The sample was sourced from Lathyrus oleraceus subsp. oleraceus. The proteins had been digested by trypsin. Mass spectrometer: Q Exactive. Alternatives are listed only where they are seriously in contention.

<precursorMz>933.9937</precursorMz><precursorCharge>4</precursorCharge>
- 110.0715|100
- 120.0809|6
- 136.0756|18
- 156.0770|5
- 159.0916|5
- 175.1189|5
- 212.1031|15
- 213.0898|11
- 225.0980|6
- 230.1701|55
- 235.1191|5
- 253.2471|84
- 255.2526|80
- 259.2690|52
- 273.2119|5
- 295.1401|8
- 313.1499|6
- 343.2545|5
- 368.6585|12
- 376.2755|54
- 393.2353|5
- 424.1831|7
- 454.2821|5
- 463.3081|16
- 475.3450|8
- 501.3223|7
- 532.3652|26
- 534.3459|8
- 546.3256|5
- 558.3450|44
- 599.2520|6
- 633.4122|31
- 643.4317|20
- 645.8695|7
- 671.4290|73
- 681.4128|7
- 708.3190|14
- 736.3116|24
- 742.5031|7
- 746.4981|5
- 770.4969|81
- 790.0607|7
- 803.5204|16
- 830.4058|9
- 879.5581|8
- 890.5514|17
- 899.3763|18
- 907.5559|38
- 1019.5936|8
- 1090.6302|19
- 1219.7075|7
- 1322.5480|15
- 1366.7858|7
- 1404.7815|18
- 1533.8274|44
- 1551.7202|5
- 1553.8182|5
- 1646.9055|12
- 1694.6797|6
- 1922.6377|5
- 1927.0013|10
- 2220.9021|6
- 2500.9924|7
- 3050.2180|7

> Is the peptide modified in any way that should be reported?
Yes, it has a TMT 6/10/11-plex tag on the N-terminus and a TMT 6/10/11-plex tag on K31.

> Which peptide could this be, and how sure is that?
(tmt)-ASLGLVHPSQANELYDSMHSYLAESGITGVK(tmt)
ID confidence: 99%

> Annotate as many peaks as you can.
Imm-H 110.0715 | b6 770.4969 | b5 671.4290 | tag ion 230.1701 | y1 376.2755 | b13 1533.8274 | b4 558.3450 | b7 907.5559 | y4 633.4122 | y3 532.3652 | a5 643.4317 | y9 1090.6302 | b12 1404.7815 | Imm-Y 136.0756 | y7 890.5514 | y6 803.5204 | b14 1646.9055 | y8 1019.5936 | y2 475.3450 | a7 879.5581 | int. PSQ-H2O 295.1401 | b10 1219.7075 | b3 501.3223 | y11 1366.7858 | b11 2+ 645.8695 | a6 742.5031 | int. PSQ 313.1499 | int. HS 225.0980 | a1 273.2119 | b9 2+ 546.3256 | b7 2+ 454.2821 | y5 746.4981 | int. HP 235.1191

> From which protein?
Stachyose synthase (STS1, Q93XK2, Pisum sativum), residues 449 to 479; number of other genes with the same peptide: 1.

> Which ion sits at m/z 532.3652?
m/z 532.3652 is y3: the last 3 residues (GVK), charge 1+.

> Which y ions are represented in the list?
y1, y2, y3, y4, y5, y6, y7, y8, y9 and y11.